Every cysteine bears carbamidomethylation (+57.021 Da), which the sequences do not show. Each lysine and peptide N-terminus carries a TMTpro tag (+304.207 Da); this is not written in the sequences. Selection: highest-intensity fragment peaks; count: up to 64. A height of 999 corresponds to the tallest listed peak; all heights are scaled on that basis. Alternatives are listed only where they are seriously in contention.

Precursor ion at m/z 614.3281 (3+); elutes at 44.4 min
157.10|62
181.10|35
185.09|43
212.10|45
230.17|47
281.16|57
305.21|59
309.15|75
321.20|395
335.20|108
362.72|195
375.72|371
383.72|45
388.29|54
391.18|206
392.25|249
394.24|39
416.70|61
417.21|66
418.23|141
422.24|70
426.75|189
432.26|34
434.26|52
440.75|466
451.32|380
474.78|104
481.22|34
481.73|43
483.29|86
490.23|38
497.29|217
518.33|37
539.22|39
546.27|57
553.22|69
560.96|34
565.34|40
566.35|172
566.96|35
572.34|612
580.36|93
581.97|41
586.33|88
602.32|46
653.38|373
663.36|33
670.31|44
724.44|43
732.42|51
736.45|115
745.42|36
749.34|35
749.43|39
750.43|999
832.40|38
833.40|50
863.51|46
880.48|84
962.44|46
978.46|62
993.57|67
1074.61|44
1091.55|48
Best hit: SPT[Phospho]PPNLPSDK
Reliability: high, 98%
Runners-up: none found
Modified residues: phosphorylation on T3 | Formula: C66[13C]14H132N15[15N]4O27P | Theoretical neutral mass: 1839.9629 Da | Matched intensity: 53% | Bond coverage: 8 of 10 | Protein match: Rho GTPase-activating protein 32 (ARHGAP32, A7KAX9) | Location: 1234-1244 | Organism: Homo sapiens | Observed mass: 1839.962 Da | Order taken from the database: P2-T3, P5-N6
Peaks accounted for: [(451.32, "y1+"), (566.35, "y2+"), (653.38, "y3+"), (750.43, "y4+"), (375.72, "y4++"), (863.51, "y5+"), (432.26, "y5++"), (1074.61, "y7+"), (586.33, "y8++"), (392.25, "b1+"), (670.31, "b3+"), (978.46, "b6+"), (1091.55, "b7+"), (732.42, "y4-H2O+"), (572.34, "b3-H3PO4+"), (880.48, "b6-H3PO4+"), (993.57, "b7-H3PO4+"), (157.10, "int PS-CO"), (185.09, "int PS"), (212.10, "int PN"), (309.15, "int PPN"), (422.24, "int PPNL"), (305.21, "tag ion")]

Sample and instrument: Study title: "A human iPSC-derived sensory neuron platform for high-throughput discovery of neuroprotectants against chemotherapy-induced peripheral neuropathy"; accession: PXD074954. Species: Homo sapiens. The enzyme used for digestion was trypsin. Measured on Orbitrap Ascend (HCD).